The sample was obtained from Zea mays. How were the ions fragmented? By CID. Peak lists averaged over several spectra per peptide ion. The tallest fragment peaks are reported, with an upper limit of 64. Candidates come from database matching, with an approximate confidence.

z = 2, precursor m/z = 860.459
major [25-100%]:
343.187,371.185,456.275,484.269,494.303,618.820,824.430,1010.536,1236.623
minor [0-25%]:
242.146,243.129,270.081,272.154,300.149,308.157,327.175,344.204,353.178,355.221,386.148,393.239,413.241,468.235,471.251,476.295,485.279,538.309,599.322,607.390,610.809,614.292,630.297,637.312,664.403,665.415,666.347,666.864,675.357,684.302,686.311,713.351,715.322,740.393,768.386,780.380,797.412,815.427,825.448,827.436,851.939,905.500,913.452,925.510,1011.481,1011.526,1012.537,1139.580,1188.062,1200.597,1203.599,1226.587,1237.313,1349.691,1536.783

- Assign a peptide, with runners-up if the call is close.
  LAGEIPESVC(cam)GLPHLK
How sure: 99%

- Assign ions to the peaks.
  b3 = 242.146, internal EI = 243.129, internal GEI = 300.149, a4 = 343.187, b4-18 = 353.178, b4 = 371.185, a5 = 456.275, y4-18 = 476.295, b5 = 484.269, b5 M+1 = 485.279, y4 = 494.303, y5 = 607.390, y11^2 = 618.820, y6 = 664.403, y6 M+1 = 665.415, y12-18^2 = 666.347, y12^2 = 675.357, y14^2 = 768.386, y7 = 824.430, y7 M+1 = 825.448, prec-17^2 = 851.939, y9 = 1010.536, y9 M+1 = 1011.526, y10 = 1139.580, b12 = 1226.587, y11 = 1236.623, y12 = 1349.691

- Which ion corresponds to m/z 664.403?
  The ion at m/z 664.403 is y6, corresponding to the last 6 residues (GLPHLK), charge 1+.

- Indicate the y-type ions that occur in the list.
  y4, y5, y6, y7, y9, y10, y11, y12 and y14.

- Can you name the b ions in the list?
  b3, b4, b5 and b12.